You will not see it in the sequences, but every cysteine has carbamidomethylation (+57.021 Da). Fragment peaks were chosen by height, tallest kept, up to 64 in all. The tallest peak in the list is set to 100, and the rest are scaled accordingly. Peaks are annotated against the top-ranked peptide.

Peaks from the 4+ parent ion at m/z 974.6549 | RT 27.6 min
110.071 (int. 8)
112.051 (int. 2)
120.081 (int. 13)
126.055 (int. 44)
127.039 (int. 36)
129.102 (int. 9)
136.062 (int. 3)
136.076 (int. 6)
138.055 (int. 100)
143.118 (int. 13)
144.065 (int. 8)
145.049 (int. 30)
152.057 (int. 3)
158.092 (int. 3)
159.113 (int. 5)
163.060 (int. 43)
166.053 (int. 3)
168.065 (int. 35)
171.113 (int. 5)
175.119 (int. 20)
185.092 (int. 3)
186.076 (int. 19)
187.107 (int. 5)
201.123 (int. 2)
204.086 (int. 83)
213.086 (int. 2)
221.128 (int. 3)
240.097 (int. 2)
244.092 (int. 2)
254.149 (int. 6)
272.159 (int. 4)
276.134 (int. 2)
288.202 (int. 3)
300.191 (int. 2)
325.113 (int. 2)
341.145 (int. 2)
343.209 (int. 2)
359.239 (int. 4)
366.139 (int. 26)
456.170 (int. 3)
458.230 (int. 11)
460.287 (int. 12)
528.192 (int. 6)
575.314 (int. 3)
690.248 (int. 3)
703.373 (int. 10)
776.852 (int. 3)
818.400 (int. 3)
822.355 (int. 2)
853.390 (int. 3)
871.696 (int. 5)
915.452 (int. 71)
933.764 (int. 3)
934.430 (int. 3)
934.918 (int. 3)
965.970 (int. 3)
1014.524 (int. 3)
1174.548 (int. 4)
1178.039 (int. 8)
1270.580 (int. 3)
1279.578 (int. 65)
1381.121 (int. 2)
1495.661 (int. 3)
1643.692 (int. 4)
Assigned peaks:
175.119: y1 +R
288.202: y2 +I
359.239: y3 +A
460.287: y4 +T
575.314: y5 +D
703.373: y6 +Q
818.400: y7 +D
915.452: y8 +P
458.230: y8 2+
1014.524: y9 +V
1174.548: y10 +C
1495.661: y13 +SSM[+15.9949]
171.113: b2 +GL
272.159: b3 +T
158.092: y1-NH3
254.149: b3-H2O
143.118: a2
138.055: ox HexNAc fragment
144.065: ox HexNAc fragment
168.065: ox HexNAc-2H2O
186.076: ox HexNAc-H2O
204.086: ox HexNAc
366.139: ox HexHexNAc
528.192: ox Hex2HexNAc
853.390: Y1 3+
1178.039: Y0 2+
1279.578: Y1 2+
1381.121: Y2 2+
185.092: internal-PD-CO
213.086: internal-PD
244.092: internal-DQ
276.134: internal-FQ
341.145: internal-PDQ
456.170: internal-PDQD
120.081: imm. F
Assignment: GLTFQQN[+1540.5285]ASSM[+15.9949]CVPDQDTAIR
How sure: probable
Mass error: -0.3 ppm | Backbone bonds with an ion: 13 of 20 | Measured neutral mass: 3894.590 Da | Residues the ladder does not order: G1-L2, F4-A8, S9-M11

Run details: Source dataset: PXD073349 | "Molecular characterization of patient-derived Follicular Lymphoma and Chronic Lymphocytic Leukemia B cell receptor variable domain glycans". The sample was sourced from Homo sapiens. Experimental condition: material: B cell receptor immunoglobulin (gel band); isotype: IgM. Cleavage enzyme: trypsin. Which instrument? Orbitrap Exploris 480.